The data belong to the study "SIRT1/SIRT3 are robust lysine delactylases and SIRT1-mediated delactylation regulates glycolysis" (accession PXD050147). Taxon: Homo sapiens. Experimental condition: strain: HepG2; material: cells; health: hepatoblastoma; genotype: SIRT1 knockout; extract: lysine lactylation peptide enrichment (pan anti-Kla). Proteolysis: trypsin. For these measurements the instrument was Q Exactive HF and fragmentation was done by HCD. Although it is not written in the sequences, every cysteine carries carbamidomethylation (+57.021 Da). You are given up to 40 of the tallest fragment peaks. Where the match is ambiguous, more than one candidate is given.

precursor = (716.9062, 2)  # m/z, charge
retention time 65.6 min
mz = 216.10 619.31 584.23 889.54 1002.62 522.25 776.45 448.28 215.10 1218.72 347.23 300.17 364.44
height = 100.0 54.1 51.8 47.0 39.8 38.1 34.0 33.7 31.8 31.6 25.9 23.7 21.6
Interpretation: SQSQLLNTLTK(+72.02)K (70%)
Peak identities:
* 216.10 = b_2
* 347.23 = y_2
* 448.28 = y_3
* 776.45 = y_6
* 889.54 = y_7
* 1002.62 = y_8